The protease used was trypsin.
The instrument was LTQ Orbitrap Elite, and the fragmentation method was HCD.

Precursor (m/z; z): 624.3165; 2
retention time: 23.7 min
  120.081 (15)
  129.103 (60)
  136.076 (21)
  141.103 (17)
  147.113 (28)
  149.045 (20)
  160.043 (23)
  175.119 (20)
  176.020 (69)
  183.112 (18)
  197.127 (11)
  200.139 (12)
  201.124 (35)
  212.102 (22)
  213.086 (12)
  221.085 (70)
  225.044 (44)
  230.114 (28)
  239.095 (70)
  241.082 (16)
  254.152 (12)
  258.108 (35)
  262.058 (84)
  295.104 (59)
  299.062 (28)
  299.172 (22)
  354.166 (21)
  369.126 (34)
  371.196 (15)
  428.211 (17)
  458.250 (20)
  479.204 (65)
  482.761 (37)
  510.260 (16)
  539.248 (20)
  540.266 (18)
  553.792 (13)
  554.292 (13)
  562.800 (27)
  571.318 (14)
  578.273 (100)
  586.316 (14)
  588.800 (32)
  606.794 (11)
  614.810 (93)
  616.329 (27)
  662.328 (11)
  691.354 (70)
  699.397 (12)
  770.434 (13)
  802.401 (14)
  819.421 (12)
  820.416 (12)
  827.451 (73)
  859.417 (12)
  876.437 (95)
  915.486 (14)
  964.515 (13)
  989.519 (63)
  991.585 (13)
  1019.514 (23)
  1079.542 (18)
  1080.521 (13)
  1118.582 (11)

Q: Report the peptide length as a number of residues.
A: 11 residues in total.

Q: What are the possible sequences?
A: APDHGALQPWR 99%

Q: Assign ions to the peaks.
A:
141.10,a2
175.12,y1
458.25,y3
482.76,y8 2+
586.32,y4
588.80,y10 2+
662.33,b7
699.40,y5
770.43,y6
827.45,y7
964.52,y8
1079.54,y9
Another precursor seems to contribute: QEIGQIVGC[Carbamidomethyl]SR, charge 2, m/z 623.81; its peaks: b2 258.11, b3 371.20, y4 479.20, y5 578.27, y6 691.35, y7 819.42, y8 876.44, y9 989.52